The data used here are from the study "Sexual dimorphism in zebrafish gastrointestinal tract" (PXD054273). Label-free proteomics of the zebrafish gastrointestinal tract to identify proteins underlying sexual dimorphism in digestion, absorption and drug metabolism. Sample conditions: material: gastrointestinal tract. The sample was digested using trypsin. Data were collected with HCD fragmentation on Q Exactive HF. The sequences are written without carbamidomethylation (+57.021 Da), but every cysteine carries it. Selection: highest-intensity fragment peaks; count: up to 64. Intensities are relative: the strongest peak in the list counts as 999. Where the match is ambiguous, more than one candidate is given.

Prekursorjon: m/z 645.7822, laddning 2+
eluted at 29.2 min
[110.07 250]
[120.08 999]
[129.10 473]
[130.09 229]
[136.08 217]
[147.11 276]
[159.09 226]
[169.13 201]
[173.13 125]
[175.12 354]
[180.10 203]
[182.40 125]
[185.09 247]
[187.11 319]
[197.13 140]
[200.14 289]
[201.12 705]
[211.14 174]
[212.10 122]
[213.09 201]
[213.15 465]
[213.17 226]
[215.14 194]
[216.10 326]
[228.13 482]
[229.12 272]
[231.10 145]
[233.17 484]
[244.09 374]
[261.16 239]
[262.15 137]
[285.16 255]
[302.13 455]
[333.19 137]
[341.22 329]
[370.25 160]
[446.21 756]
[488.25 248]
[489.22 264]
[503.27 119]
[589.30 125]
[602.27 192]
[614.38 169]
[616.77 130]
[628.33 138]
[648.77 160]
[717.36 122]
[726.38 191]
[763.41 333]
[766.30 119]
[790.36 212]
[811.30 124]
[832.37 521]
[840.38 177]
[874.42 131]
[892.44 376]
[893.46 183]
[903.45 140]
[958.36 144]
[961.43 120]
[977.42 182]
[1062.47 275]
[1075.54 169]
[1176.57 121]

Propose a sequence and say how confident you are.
{"SPEHCAEFWK": 0.99}

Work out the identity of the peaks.
147.11 -> y1 | 333.19 -> y2 | 840.38 -> y6 | 977.42 -> y7 | 489.22 -> y7 2+ | 602.27 -> y9 2+ | 185.09 -> b2 | 811.30 -> b7 | 958.36 -> b8 | 129.10 -> y1-H2O | 130.09 -> y1-NH3 | 110.07 -> imm. H | 120.08 -> imm. F | 159.09 -> imm. W

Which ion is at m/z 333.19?
Ion y2 is the peak at m/z 333.19: the last 2 residues (WK), charge 1+.

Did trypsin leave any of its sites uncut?
The peptide contains none.

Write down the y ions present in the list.
y1, y2, y6, y7 and y9.

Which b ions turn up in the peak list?
b2, b7 and b8.